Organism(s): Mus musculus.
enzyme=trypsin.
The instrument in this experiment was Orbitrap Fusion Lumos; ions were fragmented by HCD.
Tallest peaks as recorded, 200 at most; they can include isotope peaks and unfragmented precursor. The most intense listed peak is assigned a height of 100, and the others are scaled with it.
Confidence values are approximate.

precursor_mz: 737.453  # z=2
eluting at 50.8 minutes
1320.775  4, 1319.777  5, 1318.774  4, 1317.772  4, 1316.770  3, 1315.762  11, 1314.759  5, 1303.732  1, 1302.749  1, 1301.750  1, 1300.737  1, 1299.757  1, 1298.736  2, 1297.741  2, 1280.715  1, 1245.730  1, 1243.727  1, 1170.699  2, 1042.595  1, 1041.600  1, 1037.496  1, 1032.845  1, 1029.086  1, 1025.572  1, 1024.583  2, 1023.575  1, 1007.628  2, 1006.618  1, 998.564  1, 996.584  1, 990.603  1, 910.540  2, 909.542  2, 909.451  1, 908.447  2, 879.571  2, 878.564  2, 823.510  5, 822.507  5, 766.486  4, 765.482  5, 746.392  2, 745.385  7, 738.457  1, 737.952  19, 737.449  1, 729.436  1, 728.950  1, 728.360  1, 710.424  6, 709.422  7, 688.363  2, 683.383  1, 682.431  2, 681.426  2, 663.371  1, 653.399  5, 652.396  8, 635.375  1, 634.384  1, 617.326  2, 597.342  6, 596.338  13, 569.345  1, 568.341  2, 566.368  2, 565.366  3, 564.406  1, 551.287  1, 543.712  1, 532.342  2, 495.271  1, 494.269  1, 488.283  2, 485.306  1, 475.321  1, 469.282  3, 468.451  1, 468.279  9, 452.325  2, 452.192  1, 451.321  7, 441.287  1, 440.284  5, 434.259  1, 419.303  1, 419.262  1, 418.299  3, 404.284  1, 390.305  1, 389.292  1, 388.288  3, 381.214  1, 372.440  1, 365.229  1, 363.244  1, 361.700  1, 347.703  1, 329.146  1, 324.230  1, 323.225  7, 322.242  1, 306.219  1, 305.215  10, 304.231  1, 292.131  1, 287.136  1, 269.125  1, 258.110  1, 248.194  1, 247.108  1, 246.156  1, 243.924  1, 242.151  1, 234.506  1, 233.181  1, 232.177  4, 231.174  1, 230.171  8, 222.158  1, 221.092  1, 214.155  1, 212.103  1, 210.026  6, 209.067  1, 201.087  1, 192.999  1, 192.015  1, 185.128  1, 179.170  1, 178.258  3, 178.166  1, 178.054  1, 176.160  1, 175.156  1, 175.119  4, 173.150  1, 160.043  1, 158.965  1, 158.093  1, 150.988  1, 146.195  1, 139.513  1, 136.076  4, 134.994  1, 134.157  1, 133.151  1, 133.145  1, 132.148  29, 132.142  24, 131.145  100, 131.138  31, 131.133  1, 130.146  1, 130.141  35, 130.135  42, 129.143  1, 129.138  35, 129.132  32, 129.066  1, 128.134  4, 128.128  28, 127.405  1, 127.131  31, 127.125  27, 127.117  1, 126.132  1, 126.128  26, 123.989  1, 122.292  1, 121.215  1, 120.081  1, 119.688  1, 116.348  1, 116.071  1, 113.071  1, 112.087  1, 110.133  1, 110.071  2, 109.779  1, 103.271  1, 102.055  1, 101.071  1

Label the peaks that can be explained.
131.145: reporter ion, 130.135: reporter ion, 129.138: reporter ion, 130.141: reporter ion, 129.132: reporter ion, 127.131: reporter ion, 131.138: reporter ion, 132.148: reporter ion, 128.128: reporter ion, 127.125: reporter ion, 126.128: reporter ion, 132.142: reporter ion, 596.338: b2, 305.215: cleaved tag, 468.279: b1, 652.396: y3, 709.422: b3, 451.321: y1, 710.424: b3 isotope, 597.342: b2 isotope, 653.399: y3 isotope, 440.284: a1, 765.482: y4, 822.507: b4, 136.076: imm Y, 766.486: y4 isotope, 128.134: reporter ion, 565.366: y2, 469.282: b1 isotope, 681.426: a3, 568.341: a2, 566.368: y2 isotope, 909.542: b5, 452.325: y1 isotope, 878.564: y5, 441.287: a1 isotope, 133.145: reporter ion, 569.345: a2 isotope, 129.143: reporter ion, 737.449: precursor++, 101.071: imm Q, 306.219: cleaved tag isotope, 131.133: reporter ion, 1023.575: b6, 133.151: reporter ion, 1006.618: y6, 634.384: y3-H2O, 635.375: y3-NH3, 130.146: reporter ion, 126.132: reporter ion, 134.157: reporter ion

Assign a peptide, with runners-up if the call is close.
1. (+304.21)-YQILSNK(+304.21) 98%

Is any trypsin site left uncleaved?
No missed sites.